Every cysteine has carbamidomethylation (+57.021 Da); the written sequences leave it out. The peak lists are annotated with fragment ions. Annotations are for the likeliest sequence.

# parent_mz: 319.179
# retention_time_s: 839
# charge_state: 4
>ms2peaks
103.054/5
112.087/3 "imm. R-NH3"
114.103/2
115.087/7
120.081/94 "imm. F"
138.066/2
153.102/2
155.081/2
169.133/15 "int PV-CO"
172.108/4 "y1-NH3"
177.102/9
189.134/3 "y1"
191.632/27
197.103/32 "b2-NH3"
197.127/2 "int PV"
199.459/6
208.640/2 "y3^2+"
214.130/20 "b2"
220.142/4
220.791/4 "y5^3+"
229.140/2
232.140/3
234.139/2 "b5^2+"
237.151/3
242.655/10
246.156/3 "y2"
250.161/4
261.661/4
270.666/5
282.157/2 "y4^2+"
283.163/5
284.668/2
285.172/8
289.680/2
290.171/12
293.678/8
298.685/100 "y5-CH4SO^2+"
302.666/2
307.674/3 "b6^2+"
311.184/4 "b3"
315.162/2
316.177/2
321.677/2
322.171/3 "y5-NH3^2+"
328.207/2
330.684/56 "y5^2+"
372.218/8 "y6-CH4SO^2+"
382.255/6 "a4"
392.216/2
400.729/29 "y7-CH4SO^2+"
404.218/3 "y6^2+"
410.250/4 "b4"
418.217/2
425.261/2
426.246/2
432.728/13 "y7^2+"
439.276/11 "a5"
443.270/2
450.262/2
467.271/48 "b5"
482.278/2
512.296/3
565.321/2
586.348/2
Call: GRPVGFPM[Oxidation]R[Methyl]GR[Methyl] [0.90]
Molecular formula: C55H92N20O13S; Theoretical neutral mass: 1272.6873 Da; Protein: Heterogeneous nuclear ribonucleoprotein K (HNRNPK, P61978); Protein positions: 248-258; Precursor neutral mass: 1272.687 Da

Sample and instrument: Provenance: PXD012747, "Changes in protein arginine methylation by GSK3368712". Derived from Homo sapiens. Proteins were proteolysed with trypsin. How were the ions fragmented? By HCD.